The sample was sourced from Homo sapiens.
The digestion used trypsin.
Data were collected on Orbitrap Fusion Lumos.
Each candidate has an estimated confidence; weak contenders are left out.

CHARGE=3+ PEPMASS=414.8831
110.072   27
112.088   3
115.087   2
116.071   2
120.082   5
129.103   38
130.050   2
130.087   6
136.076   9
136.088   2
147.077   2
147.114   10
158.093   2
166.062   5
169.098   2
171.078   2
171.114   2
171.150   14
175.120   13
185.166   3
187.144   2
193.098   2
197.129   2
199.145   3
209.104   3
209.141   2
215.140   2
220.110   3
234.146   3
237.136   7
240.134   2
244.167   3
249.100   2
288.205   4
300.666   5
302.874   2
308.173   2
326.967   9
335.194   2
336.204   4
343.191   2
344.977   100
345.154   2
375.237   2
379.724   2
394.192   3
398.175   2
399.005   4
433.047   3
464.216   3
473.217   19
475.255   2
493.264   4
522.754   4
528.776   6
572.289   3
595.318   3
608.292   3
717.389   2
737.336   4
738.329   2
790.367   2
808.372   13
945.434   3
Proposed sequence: VVVHAEDGTTSK (99%)
Share of listed intensity explained: 41% | Backbone bonds with an ion: 10 of 11 | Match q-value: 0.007 | Source protein: ATP synthase F(1) complex subunit delta, mitochondrial (ATP5F1D, P30049) | Location: 85-96 | Order not shown by the fragments: G8-T9
Peaks accounted for: y1 = 147.114 | y2 = 234.146 | y3 = 335.194 | y5 = 493.264 | y6 = 608.292 | y7 = 737.336 | y8 = 808.372 | y9 = 945.434 | y9^2+ = 473.217 | y10^2+ = 522.754 | y11^2+ = 572.289 | b2 = 199.145 | y1-18 = 129.103 | y1-17 = 130.087 | y5-18 = 475.255 | y8-18 = 790.367 | y9-18^2+ = 464.216 | a2 = 171.150 | internal-VHA = 308.173 | internal-VVH = 336.204 | Imm-H = 110.072